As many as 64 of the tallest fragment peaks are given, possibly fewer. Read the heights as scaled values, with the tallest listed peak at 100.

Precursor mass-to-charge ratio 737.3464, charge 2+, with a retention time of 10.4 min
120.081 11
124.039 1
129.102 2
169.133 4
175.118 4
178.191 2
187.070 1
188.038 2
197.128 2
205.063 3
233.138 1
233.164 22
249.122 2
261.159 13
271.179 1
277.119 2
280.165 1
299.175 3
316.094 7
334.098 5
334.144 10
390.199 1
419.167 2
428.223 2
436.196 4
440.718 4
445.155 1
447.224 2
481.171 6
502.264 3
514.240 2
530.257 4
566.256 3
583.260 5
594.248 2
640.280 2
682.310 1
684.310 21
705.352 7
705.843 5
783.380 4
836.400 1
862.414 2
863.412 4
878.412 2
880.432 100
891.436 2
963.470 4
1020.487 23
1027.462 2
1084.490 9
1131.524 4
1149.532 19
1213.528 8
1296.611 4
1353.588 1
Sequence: IFEGM(+15.99)PVTFTC(+57.02)R
Chance of being right: 99%
PTMs: oxidation on M5 and carbamidomethylation on C11 | Elemental formula: C65H100N16O19S2 | Precursor error: -0.7 ppm | Cleavages seen: 9 of 11 | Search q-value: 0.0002 | Neutral mass: 1472.678 Da | Order not shown by the fragments: I1-F2, T10-C11
Labelled peaks:
175.118  y(1)
436.196  y(3)
583.260  y(4)
684.310  y(5)
783.380  y(6)
880.432  y(7)
440.718  y(7)^2+
1027.462  y(8)
514.240  y(8)^2+
1084.490  y(9)
1213.528  y(10)
261.159  b(2)
390.199  b(3)
447.224  b(4)
594.248  b(5)
891.436  b(8)
419.167  y(3)-NH3
862.414  y(7)-H2O
863.412  y(7)-NH3
963.470  y(8)-CH4SO
1149.532  y(10)-CH4SO
530.257  b(5)-CH4SO
1020.487  b(9)-H2O
233.164  a(2)
169.133  int. PV-CO
187.070  int. EG
197.128  int. PV
205.063  int. GM(+15.99)
249.122  int. TF
277.119  int. FE
481.171  int. FEGM(+15.99)
120.081  F immonium

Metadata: Digestion protease: trypsin. Run on Orbitrap Fusion Lumos.